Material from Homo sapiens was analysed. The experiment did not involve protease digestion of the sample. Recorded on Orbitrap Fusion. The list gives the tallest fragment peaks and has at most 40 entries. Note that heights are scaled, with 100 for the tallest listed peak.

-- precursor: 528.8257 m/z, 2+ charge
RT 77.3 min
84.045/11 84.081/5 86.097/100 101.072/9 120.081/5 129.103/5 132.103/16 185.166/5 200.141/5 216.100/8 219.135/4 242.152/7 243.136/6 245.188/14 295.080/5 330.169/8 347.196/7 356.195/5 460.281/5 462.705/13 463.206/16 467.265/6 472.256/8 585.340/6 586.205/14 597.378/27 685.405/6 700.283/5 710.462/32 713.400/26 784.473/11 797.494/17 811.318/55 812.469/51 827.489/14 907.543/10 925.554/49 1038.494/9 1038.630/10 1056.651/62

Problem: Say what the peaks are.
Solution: 84.045 Imm-Q-17; 84.081 Imm-K-17; 86.097 Imm-L/I; 101.072 Imm-Q; 132.103 y1; 216.100 internal SQ; 242.152 y2-18; 243.136 y2-17; 330.169 y3-17; 347.196 y3; 356.195 internal LQN; 460.281 y4; 467.265 b4-17; 597.378 b5; 710.462 b6; 797.494 b7; 907.543 b8-18; 925.554 b8; 1056.651 parent

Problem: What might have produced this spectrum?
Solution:
  KLQNILSQL: 99%

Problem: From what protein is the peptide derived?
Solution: Chromodomain-helicase-DNA-binding protein 1-like (CHD1L, Q86WJ1), residues 310 to 318.

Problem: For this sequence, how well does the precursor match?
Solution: Expected m/z 528.8242; deviation +2.8 ppm.

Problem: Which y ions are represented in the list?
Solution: y1, y3 and y4.